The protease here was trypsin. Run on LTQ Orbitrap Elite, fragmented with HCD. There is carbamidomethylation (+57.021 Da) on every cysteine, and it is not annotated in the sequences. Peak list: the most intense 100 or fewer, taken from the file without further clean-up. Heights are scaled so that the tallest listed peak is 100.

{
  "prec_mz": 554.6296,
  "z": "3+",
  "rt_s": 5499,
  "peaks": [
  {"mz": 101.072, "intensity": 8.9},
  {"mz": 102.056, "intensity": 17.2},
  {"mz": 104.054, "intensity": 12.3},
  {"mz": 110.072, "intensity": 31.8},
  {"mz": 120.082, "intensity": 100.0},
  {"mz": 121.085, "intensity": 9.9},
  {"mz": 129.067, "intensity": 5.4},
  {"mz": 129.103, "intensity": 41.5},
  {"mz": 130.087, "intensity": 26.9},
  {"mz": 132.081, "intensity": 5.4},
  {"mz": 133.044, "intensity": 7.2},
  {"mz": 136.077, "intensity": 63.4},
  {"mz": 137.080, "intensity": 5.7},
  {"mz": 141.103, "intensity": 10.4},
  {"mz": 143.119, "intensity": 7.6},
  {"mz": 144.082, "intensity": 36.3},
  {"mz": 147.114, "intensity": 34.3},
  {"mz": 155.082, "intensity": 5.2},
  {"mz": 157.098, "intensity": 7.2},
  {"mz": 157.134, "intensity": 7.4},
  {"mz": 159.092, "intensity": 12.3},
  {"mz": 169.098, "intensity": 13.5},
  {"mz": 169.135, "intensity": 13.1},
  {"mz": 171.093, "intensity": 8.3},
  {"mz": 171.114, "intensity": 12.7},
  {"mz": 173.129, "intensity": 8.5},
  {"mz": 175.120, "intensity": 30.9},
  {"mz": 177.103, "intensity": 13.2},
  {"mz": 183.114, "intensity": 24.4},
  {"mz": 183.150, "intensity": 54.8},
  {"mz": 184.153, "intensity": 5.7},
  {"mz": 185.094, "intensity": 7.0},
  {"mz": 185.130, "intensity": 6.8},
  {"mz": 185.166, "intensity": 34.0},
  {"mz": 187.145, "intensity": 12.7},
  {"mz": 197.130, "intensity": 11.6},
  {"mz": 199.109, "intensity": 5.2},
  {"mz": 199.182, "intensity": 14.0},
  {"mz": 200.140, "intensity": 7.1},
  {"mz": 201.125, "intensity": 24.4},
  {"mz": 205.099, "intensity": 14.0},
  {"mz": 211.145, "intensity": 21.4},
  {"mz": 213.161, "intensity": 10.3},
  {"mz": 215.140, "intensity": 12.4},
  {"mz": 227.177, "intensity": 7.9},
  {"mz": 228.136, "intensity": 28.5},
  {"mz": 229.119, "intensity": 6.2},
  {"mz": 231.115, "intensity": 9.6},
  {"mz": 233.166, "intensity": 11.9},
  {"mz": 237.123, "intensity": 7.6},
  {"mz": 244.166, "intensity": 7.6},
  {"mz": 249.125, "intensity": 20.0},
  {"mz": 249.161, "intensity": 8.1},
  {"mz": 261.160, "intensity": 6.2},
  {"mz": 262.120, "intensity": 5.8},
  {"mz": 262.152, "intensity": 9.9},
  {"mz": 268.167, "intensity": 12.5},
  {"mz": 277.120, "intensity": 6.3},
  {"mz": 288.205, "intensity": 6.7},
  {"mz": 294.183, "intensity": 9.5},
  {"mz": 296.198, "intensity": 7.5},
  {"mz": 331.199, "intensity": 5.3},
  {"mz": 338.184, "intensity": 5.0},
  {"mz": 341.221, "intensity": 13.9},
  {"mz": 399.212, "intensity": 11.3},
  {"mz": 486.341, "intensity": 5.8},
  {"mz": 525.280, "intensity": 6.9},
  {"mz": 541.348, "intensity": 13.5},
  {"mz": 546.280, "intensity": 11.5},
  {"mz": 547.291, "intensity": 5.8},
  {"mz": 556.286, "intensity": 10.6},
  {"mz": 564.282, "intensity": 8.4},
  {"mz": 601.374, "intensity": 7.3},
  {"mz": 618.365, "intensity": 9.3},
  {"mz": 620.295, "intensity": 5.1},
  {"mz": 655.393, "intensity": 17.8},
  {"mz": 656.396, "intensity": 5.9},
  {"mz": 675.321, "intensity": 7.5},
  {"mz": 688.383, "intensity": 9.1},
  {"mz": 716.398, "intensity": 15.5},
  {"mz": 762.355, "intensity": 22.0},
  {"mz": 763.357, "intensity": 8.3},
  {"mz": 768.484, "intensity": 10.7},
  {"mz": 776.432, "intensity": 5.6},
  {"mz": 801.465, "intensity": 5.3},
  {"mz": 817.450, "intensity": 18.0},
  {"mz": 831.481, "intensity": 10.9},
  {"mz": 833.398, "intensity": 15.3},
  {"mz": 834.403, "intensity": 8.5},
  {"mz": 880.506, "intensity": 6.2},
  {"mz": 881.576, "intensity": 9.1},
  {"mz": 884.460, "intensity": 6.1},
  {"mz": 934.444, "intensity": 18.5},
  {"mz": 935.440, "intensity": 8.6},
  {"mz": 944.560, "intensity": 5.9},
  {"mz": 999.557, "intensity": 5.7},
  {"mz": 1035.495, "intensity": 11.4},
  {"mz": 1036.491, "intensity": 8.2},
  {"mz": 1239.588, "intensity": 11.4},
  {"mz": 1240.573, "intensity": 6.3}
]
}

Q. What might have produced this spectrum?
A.
1. LVPLGFTTASEFHSR (secure, 99%)

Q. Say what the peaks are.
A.
* 102.056 = immonium E
* 110.072 = immonium H
* 120.082 = immonium F
* 121.085 = immonium F isotope
* 175.120 = y1
* 185.166 = a2
* 213.161 = b2
* 262.152 = y2
* 268.167 = int(PLG)
* 399.212 = y3
* 546.280 = y4
* 620.295 = y11^2
* 675.321 = y5
* 762.355 = y6
* 763.357 = y6 isotope
* 833.398 = y7
* 834.403 = y7 isotope
* 934.444 = y8
* 935.440 = y8 isotope
* 1035.495 = y9
* 1036.491 = y9 isotope
* 1239.588 = y11

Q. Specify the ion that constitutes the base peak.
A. For m/z 120.082, the assignment is immonium F: the immonium ion of phenylalanine.

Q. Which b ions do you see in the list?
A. b2.

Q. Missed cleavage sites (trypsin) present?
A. No.

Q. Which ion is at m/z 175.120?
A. For m/z 175.120, the assignment is y1: the last residue (R), charge 1+.